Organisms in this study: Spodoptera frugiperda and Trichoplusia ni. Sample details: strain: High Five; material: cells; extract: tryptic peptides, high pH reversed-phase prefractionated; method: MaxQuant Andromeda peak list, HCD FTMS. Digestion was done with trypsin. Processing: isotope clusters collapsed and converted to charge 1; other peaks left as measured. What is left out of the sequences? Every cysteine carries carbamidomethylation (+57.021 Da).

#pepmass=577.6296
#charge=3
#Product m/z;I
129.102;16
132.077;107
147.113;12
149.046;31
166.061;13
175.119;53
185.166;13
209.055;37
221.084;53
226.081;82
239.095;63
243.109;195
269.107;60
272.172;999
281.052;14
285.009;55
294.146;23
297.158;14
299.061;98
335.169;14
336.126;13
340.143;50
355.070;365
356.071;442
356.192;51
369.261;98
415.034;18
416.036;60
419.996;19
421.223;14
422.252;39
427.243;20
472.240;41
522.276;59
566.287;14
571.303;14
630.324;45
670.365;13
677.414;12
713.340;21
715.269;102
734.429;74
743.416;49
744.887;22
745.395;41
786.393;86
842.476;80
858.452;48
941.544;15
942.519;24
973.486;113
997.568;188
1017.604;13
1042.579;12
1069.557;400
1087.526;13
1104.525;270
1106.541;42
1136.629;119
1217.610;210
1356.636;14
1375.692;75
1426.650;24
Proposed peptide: NQIMDSTVVLDKDPR
Confidence: 99%
Other possibilities: none in contention
Backbone bonds with an ion: 9 of 14; From protein: Inner centromere protein A isoform X1 (LOC113502905, A0A7E5WIE1); Location: 453-467; Species: Trichoplusia ni; Neutral mass: 1729.867 Da; Order taken from the database: N1-Q2, M4-S6, D11-D13
Peaks accounted for:
175.119  y1
226.081  b2-NH3
243.109  b2
272.172  y2
356.192  b3
472.240  internal LDKD
630.324  y5
743.416  y6
744.887  y13++
842.476  y7
941.544  y8
1042.579  y9
1375.692  y12